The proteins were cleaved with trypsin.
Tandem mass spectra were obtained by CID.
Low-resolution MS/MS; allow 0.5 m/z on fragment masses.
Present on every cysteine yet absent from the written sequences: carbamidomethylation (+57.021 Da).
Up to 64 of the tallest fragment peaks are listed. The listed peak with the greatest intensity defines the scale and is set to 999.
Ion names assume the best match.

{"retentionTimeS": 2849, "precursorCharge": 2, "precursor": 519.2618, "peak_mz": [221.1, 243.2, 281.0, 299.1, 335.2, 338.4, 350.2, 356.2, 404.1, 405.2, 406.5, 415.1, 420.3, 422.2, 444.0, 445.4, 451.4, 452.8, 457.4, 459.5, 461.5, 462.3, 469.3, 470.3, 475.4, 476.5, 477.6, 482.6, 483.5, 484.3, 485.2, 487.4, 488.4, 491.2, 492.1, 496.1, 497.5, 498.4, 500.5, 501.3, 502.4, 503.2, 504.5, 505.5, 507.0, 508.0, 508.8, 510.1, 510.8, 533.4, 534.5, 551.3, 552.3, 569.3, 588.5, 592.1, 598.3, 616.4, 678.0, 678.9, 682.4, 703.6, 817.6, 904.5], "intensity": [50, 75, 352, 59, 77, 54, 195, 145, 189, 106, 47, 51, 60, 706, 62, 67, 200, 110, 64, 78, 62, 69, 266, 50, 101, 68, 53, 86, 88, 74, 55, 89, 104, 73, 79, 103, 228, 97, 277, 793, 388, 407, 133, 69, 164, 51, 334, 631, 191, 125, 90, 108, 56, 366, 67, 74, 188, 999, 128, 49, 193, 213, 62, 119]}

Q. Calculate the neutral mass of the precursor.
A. Computed: 1036.509 Da. Method: (m/z − 1.00728) × 2.

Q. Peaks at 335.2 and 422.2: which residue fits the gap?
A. The distance between the peaks is 87.0, which fits the residue mass of serine (S), 87.0.

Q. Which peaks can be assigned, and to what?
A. y2 +SD 221.1; y3 +N 335.2; y4 +S 422.2; y5 +F 569.3; y6 +L 682.4; b2 +EL 243.2; b3 +I 356.2; b4 +L 469.3; b5 +F 616.4; b6 +S 703.6; b7 +N 817.6; b8 +S 904.5; y4-H2O 404.1; y5-H2O 551.3; b3-H2O 338.4; b4-H2O 451.4; b5-H2O 598.3; a5 588.5; prec-H2O²⁺ 510.1; b4 iso1 470.3

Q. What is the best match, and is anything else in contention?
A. ELILFSNSD - almost certain

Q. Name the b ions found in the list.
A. b2, b3, b4, b5, b6, b7 and b8.